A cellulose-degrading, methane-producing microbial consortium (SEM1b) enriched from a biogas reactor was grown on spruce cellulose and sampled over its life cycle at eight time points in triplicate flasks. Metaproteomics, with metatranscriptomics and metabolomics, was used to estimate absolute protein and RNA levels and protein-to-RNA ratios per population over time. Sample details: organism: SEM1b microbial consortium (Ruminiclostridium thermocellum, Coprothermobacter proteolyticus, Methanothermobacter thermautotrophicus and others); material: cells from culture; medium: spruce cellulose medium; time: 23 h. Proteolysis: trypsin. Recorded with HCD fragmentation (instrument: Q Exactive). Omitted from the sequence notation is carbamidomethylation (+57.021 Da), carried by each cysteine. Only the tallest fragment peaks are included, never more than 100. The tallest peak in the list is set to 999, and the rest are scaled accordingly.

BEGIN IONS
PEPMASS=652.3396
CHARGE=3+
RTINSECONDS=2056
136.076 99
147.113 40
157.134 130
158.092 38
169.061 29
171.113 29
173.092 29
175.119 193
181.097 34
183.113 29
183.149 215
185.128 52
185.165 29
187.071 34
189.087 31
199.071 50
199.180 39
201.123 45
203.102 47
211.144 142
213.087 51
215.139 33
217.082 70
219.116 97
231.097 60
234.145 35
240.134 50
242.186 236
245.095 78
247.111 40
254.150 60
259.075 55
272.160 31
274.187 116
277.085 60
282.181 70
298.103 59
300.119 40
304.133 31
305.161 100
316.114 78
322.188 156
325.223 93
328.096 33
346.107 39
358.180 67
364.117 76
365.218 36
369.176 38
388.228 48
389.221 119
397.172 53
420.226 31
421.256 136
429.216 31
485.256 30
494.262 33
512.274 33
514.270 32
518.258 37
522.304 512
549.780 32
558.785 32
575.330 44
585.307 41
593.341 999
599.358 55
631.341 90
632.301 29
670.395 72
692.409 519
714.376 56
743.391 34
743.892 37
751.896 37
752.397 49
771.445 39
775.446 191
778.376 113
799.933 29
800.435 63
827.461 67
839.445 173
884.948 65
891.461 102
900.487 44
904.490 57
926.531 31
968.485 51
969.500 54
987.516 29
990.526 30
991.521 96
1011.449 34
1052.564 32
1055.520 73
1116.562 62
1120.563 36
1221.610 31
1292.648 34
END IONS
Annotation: y1 +R 175.12, y2 +F 322.19, y3 +V 421.26, y4 +T 522.30, y5 +A 593.34, y6 +V 692.41, y7 +M(ox) 839.45, y7++ 420.23, y8 +E 968.49, y9 +S 1055.52, b2 +LK 242.19, b3 +M(ox) 389.22, b5 +PL 599.36, b6 +A 670.40, b7 +T 771.45, b8 +E 900.49, b9 +S 987.52, b9++ 494.26, b10 +E 1116.56, b10++ 558.79, b11++ +M(ox) 632.30, y1-NH3 158.09, y2-NH3 305.16, y5-H2O 575.33, y7-CH4SO 775.45, y7-CH4SO++ 388.23, y8-CH4SO 904.49, y9-CH4SO 991.52, y10-CH4SO 1120.56, y11-CH4SO 1221.61, y12-CH4SO 1292.65, b3-CH4SO 325.22, b9-H2O 969.50, b9-H2O++ 485.26, b10-CH4SO 1052.56, b10-H2O++ 549.78, int. LA-CO 157.13, int. VA 171.11, int. AT 173.09, int. TV-H2O 183.11, int. PL-CO 183.15, int. LA 185.13, int. ES-CO 189.09, int. ES-H2O 199.07, int. TV 201.12, int. TE-CO 203.10, int. PL 211.14, int. TE-H2O 213.09, int. ES 217.08, int. M(ox)V-CO 219.12, int. TE 231.10, int. M(ox)P 245.10, int. M(ox)V 247.11, int. VAT-H2O 254.15, int. EM(ox)-H2O 259.08, int. VAT 272.16, int. EM(ox) 277.09, int. PLA 282.18, int. SEM(ox)-H2O 346.11, int. M(ox)PL 358.18, int. SEM(ox) 364.12, int. M(ox)PLA 429.22, int. PLATE 512.27
Candidates, best first:
1. LKM(ox)PLATESEM(ox)VATVFR	confident
Modified residues: oxidation on M3 and oxidation on M11 | Error: +3.4 ppm | Share of listed intensity explained: 77% | Backbone bonds with an ion: 14 of 16 | Residues whose order the peaks leave open: L1-K2, P4-L5